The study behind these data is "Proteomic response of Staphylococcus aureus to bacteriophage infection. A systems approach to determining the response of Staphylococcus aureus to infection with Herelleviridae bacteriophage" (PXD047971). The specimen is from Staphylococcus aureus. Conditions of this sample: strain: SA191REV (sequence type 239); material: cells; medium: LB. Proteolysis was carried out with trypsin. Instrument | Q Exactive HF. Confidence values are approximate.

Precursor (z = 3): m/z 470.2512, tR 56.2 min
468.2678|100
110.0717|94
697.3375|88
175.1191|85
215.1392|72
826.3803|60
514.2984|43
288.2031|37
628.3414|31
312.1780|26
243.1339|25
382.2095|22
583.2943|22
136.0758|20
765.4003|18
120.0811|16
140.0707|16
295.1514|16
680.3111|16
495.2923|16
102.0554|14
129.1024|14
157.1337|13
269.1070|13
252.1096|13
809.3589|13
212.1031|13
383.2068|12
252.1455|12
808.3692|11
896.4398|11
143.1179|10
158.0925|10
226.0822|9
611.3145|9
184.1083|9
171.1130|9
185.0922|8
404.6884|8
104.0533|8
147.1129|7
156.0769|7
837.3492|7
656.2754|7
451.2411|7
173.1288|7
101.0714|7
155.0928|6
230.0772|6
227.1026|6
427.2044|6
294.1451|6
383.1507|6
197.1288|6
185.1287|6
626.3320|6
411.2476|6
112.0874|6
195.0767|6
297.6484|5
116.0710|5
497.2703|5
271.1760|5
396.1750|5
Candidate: QTVAIMHNPEIR
Estimated probability: 99%
Modified residues: none | Molecular formula: C60H101N19O18S | Monoisotopic mass: 1407.7293 Da | Error: +1.8 ppm | Stretches of unproven order: Q1-I5, P9-E10
Assigned peaks:
  101.0714 a_1
  102.0554 immonium E
  104.0533 immonium M
  110.0717 immonium H
  112.0874 immonium R-17
  158.0925 y_1-17
  175.1191 y_1
  212.1031 b_2-18
  271.1760 y_2-17
  288.2031 y_2
  382.2095 b_4-18
  383.1507 int. MHN
  383.2068 y_6(2+)
  495.2923 b_5-18
  497.2703 y_4-17
  514.2984 y_4
  611.3145 y_5-17
  626.3320 b_6-18
  628.3414 y_5
  765.4003 y_6
  896.4398 y_7